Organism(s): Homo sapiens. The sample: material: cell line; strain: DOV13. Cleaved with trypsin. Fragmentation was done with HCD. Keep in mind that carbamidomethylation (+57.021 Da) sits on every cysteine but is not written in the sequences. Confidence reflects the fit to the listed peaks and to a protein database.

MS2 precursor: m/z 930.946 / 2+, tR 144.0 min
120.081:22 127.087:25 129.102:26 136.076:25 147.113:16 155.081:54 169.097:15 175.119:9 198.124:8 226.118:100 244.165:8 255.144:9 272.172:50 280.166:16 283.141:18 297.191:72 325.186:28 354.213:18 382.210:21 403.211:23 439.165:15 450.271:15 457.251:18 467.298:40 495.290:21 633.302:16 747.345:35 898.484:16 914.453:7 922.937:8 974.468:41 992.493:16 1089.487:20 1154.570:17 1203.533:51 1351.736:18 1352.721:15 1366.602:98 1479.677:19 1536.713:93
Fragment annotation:
175.119 → y1
272.172 → y2
403.211 → y3
633.302 → y5
747.345 → y6
974.468 → y8
1089.487 → y9
1203.533 → y10
1366.602 → y11
1479.677 → y12
1536.713 → y13
155.081 → b2
226.118 → b3
325.186 → b4
382.210 → b5
495.290 → b6
255.144 → y2-17
127.087 → a2
198.124 → a3
297.191 → a4
354.213 → a5
467.298 → a6
169.097 → internal PA
136.076 → imm Y
Peptide candidates:
1. GPAVGIYNDNINTEMPR - 0.99
PTMs: none
Molecular formula: C79H125N23O27S
Theoretical neutral mass: 1859.8836 Da
Protein match: CUB domain-containing protein 1 (CDCP1, Q9H5V8)
Residues: 701-717
Taxon: Homo sapiens